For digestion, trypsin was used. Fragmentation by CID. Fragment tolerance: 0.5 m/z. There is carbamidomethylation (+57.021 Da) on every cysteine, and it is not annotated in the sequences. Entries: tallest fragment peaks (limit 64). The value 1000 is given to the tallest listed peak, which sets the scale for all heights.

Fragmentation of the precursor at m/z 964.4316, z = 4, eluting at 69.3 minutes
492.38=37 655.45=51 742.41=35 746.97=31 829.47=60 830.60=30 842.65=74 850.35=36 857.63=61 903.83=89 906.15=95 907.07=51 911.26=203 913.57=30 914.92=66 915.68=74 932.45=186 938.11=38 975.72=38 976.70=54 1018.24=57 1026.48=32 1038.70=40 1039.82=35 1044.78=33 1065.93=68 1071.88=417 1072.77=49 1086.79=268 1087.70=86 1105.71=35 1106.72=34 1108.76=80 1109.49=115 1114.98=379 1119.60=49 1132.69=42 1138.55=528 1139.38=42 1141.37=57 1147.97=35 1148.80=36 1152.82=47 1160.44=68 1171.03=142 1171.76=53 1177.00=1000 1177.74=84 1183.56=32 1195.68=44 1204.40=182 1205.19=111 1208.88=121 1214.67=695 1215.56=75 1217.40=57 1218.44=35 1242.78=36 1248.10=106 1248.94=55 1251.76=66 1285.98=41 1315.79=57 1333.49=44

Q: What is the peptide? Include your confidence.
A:
  LTIDAECQLQLHNFPMDEHSCPLEFSSYGYPR (99%)

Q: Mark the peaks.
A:
492.38: y4
655.45: y5
742.41: y6
829.47: y7
830.60: y7 13C
1026.48: b9-H2O
1071.88: y26³⁺
1086.79: y18²⁺
1108.76: y27-H2O³⁺
1114.98: y27³⁺
1177.00: y29³⁺
1214.67: y30³⁺
1248.10: y31³⁺

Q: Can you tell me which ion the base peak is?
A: m/z 1177.00 represents y29³⁺, namely the last 29 residues (DAECQLQLHNFPMDEHSCPLEFSSYGYPR), charge 3+.

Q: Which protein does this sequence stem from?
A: Gamma-aminobutyric acid receptor subunit gamma-2 (Gabrg2, P22723, Mus musculus), residues 183 to 214 (shared; other genes: 1).